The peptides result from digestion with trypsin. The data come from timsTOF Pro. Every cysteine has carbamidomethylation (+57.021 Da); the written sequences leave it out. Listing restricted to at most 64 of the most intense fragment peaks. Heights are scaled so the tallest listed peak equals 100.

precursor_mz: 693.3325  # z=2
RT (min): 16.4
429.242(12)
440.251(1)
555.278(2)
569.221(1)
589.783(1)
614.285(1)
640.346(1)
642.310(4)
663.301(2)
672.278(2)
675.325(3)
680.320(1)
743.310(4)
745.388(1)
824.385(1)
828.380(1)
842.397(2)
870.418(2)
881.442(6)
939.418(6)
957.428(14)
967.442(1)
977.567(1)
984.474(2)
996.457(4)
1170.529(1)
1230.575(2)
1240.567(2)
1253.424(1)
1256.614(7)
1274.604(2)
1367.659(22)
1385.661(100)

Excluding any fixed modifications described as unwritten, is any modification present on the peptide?
No, nothing to report.

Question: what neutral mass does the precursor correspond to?
By the relation M = (m/z − 1.00728) × 2, M is 1384.650 Da.

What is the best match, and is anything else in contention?
EFIDHTVDPNAK
Match probability: 0.99

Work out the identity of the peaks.
ion	m/z
y4+	429.242
y8+	881.442
y9+	996.457
y10++	555.278
y11+	1256.614
b7+	842.397
b8+	957.428
b7-H2O+	824.385
b8-H2O+	939.418
precursor+	1385.661

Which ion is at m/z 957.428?
You are looking at b8+ at m/z 957.428, which corresponds to the first 8 residues (EFIDHTVD), charge 1+.